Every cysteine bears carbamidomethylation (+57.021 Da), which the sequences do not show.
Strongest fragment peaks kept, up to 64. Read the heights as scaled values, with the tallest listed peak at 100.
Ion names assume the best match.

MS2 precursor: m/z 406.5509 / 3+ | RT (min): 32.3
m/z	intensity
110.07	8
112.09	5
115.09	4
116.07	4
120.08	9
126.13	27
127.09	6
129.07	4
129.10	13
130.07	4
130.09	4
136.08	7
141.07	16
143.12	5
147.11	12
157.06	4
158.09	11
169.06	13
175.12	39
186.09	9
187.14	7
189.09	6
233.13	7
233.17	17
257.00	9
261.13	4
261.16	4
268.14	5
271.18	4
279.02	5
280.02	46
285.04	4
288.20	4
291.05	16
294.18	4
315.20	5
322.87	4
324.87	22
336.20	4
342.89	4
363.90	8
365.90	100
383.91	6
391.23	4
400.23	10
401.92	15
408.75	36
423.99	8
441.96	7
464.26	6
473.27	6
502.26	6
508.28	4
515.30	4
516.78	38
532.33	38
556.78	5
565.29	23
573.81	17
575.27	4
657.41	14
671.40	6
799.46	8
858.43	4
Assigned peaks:
112.09 immonium R-NH3
120.08 immonium F
158.09 a2
169.06 b2-NH3
175.12 y1
186.09 b2
271.18 y2-NH3
288.20 y2
336.20 y5-NH3++
400.23 y6-NH3++
408.75 y6++
464.26 y7-H2O++
473.27 y7++
515.30 y4-NH3
516.78 y8++
532.33 y4
565.29 y9-NH3++
573.81 y9++
671.40 y5-NH3
799.46 y6-NH3
ID: ANSEQRPFLR
Est. probability: 99%
Not ruled out: nothing close
Mods: none; Matched intensity: 38%; Measured neutral mass: 1216.631 Da; Order not shown by the fragments: Q5-R6, P7-F8

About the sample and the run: Source species: Arabidopsis thaliana. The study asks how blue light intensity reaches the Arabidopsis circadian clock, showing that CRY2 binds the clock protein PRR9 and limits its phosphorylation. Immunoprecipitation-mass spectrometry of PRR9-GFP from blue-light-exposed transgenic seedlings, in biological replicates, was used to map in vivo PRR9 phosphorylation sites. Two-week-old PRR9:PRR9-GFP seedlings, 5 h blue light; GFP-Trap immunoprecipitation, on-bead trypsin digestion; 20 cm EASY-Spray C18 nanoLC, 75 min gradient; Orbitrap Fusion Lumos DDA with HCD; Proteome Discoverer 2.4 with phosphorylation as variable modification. The protein sample was treated with trypsin for digestion. Recorded with HCD fragmentation (instrument: Orbitrap Fusion Lumos).